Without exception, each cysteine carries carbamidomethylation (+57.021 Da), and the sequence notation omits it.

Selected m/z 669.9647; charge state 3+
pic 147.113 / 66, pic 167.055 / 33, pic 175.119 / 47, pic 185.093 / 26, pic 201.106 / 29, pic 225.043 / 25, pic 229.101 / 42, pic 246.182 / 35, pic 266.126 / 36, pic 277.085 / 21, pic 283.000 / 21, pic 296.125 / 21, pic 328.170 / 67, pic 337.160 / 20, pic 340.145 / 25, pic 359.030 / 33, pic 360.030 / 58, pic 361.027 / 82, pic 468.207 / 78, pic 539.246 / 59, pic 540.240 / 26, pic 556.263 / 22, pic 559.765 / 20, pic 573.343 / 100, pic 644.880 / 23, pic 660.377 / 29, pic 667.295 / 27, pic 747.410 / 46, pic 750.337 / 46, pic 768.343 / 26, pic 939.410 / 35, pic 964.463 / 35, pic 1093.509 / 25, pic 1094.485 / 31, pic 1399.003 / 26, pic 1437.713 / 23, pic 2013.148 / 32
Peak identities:
147.113,y1
185.093,SP internal
201.106,PM-CO internal
229.101,PM internal
246.182,y2
266.126,HQ internal
277.085,M(ox)E internal
328.170,PMV internal
340.145,b3
468.207,b4
539.246,b5
573.343,y5
660.377,y6
667.295,b6
747.410,y7
750.337,b7-H2O
768.343,b7
964.463,y9
1093.509,y10
Candidate peptides: {"AMHQAQTM(ox)EGCSSPMVVK": "confident"}
PTMs: oxidation on M8
Elemental formula: C80H134N24O28S4
Precursor mass error: +2.0 ppm
Cleavages seen: 12 of 17
Source protein: CUGBP Elav-like family member 1 (CELF1, Q92879)
Location: 167-184
Species: Homo sapiens
Neutral mass: 2006.872 Da
Order not shown by the fragments: A1-H3, G10-C11, P14-V16

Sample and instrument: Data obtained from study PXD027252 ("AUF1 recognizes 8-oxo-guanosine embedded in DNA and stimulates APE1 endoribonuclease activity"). Sample species: Homo sapiens. The proteins were cleaved with trypsin. Data were collected with HCD fragmentation on Q Exactive.